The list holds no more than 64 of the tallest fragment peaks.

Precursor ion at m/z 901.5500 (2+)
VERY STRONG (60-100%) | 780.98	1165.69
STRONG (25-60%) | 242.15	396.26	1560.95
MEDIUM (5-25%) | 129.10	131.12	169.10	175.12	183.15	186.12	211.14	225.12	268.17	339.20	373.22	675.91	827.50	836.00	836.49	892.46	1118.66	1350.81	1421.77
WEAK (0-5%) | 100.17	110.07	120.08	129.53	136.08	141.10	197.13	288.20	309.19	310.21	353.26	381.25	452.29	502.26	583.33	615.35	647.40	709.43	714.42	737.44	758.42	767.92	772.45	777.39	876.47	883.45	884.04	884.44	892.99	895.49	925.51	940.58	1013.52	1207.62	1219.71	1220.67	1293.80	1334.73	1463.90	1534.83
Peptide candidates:
1. IQPIGKPQILVLEPTR, uncertain, 50%
2. LQPIGKPQILVLEPTR, uncertain, 50%
Mass alone cannot separate the I and L versions.
Interpreted peaks for the leading candidate:
mz,ion
175.12,y(1)
373.22,y(3)
502.26,y(4)
615.35,y(5)
714.42,y(6)
827.50,y(7)
940.58,y(8)
1165.69,y(10)
1293.80,y(11)
647.40,y(11)++
1350.81,y(12)
675.91,y(12)++
1463.90,y(13)
1560.95,y(14)
780.98,y(14)++
242.15,b(2)
339.20,b(3)
452.29,b(4)
836.00,y(15)-H2O++
836.49,y(15)-NH3++
225.12,b(2)-NH3
183.15,internal PI-CO
186.12,internal GK
211.14,internal PI
268.17,internal PIG
396.26,internal PIGK

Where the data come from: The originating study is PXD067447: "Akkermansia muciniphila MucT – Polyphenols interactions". The sample analysed here came from Akkermansia muciniphila ATCC BAA-835. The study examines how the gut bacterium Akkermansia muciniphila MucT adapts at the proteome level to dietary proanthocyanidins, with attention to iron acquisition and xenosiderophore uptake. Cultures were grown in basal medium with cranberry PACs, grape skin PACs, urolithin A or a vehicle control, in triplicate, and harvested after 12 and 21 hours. Recorded for this sample: strain: MucT (ATCC BAA-835); material: cells; medium: basal medium; treatment: vehicle control; time: 21 h. The peptides result from digestion with trypsin. Fragmentation by HCD; spectra measured on Orbitrap Exploris 480.